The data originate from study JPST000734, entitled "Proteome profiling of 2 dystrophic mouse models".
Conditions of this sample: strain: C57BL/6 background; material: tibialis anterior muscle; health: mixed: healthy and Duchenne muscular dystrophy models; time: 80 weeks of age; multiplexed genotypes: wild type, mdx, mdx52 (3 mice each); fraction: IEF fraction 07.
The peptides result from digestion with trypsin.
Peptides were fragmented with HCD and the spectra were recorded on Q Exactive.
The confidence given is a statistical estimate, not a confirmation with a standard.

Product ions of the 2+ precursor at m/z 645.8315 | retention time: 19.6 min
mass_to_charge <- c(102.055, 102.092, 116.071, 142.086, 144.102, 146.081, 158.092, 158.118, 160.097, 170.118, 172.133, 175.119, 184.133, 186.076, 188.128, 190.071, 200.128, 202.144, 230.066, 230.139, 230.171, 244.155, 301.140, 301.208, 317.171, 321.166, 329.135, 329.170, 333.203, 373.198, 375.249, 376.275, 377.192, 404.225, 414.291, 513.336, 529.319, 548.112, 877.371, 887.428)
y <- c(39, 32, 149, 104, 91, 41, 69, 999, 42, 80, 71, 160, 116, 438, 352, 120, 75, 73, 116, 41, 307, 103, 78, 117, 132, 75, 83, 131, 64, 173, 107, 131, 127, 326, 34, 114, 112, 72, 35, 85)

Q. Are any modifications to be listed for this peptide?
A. Yes. Modification list: a TMT 6/10/11-plex tag on the N-terminus.

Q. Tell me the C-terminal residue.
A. Arginine (R).

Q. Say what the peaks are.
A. 175.119 y1 +R, 404.225 y4 +AGT, 877.371 y8, 301.208 b1 +(+229.16)-A, 414.291 b2 +L, 529.319 b3 +D, 887.428 b6 +DQD, 158.092 y1-NH3, 230.171 whole tag

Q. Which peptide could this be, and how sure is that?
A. (+229.16)-ALDDQDAGTR
Probability: 0.95

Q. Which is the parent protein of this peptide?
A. Mitochondrial dynamics protein MID49 (Mief2, Q5NCS9), residues 344 to 353.